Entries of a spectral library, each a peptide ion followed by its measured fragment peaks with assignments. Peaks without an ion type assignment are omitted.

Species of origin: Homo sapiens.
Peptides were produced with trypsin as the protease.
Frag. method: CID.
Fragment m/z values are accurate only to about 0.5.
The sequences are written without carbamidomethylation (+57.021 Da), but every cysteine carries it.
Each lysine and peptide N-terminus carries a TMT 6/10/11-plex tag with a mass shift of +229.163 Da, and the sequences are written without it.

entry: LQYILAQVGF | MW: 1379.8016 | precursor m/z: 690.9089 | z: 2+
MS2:
322.17; 38 y3
432.18; 12 y4-H2O
450.17; 36 y4
471.26; 11 b2
521.14; 30 y5
634.43; 72 b3 or y6
681.85; 68 prec-H2O++
747.26; 78 b4 or y7
860.53; 93 b5
931.43; 74 b6
1059.58; 100 b7
1060.70; 10 b7 13C
Estimated probability: 0.99

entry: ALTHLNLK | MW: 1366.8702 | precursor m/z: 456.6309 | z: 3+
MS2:
317.88; 19 b4-H2O++
326.82; 100 b4++
376.26; 53 y1
377.27; 7 y1 13C
383.38; 45 b5++
414.31; 4 b2
440.41; 75 b6++
450.97; 41 prec-H2O+++
471.34; 5 y2-H2O
489.34; 50 y2
490.36; 9 y2 13C
497.18; 34 b7++
515.32; 30 b3
516.39; 5 b3 13C
586.37; 11 y3-NH3
587.47; 3 y3-NH3 13C
603.36; 96 y3
604.43; 20 y3 13C
652.35; 45 b4
653.38; 9 b4 13C
716.41; 19 y4
717.57; 4 y4 13C
Estimated probability: 0.99

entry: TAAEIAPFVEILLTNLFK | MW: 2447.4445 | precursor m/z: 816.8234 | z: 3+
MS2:
376.27; 36 y1
377.24; 6 y1 13C
473.11; 6 b3
505.18; 3 y2-H2O
523.27; 58 y2
524.25; 18 y2 13C
565.38; 6 b9++
602.19; 2 b4
630.03; 14 b10++
636.37; 15 y3
637.33; 7 y3 13C
686.62; 36 b11++
715.21; 4 b5
716.15; 2 b5 13C
743.29; 54 b12++
750.33; 19 y4
786.25; 12 b6
799.37; 24 b13++
834.45; 5 y5-NH3
835.30; 3 y5-NH3 13C
841.41; 14 b14-H2O++ or b14-NH3++
850.27; 21 b14++
947.45; 3 y6-NH3
964.06; 100 b16++
1077.62; 2 y7
1129.54; 2 b9
1258.67; 2 b10
Estimated probability: 0.99